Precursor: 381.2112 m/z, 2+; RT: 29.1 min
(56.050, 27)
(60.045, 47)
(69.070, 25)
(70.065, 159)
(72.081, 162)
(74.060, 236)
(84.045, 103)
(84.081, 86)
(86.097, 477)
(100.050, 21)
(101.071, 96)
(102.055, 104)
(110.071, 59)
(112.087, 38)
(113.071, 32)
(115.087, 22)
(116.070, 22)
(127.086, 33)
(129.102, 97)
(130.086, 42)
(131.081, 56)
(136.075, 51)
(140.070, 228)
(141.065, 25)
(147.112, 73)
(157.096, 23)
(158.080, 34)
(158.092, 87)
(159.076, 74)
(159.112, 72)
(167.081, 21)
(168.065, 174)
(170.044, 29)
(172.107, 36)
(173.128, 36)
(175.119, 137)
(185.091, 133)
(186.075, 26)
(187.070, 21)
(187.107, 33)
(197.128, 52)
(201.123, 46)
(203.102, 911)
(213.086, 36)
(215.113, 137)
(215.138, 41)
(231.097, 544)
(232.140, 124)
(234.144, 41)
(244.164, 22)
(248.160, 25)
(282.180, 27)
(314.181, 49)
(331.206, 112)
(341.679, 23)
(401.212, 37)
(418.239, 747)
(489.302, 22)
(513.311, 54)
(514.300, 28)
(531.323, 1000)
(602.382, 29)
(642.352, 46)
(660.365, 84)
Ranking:
#1 TEISVGR (confidence 99%)
Mods: none | Formula: C31H56N10O12 | Theoretical neutral mass: 760.4079 Da | Precursor mass error: -0.1 ppm | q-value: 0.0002 | Measured neutral mass: 760.408 Da | Order taken from the database: none
Peak assignments: 60.045 = immonium S, 72.081 = immonium V, 74.060 = a1, 84.045 = immonium E-H2O, 86.097 = immonium L/I, 102.055 = immonium E, 112.087 = immonium R-NH3, 129.102 = internal VG-CO, 157.096 = internal VG, 158.092 = y1-NH3, 159.112 = internal SV-CO, 173.128 = internal IS-CO, 175.119 = y1, 187.107 = internal SV, 201.123 = internal IS, 203.102 = a2, 213.086 = b2-H2O, 215.113 = y2-NH3, 231.097 = b2, 232.140 = y2, 314.181 = y3-NH3, 331.206 = y3, 401.212 = y4-NH3, 418.239 = y4, 513.311 = y5-H2O, 514.300 = y5-NH3, 531.323 = y5, 642.352 = y6-H2O, 660.365 = y6

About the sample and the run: Organism of origin: Mytilus edulis. Experimental condition: material: digestive gland mitochondria; extract: phosphoprotein enrichment; treatment: hypoxia-reoxygenation (10 min anoxia, 15 min reoxygenation). Protease for the digest: trypsin. Measured on Q Exactive.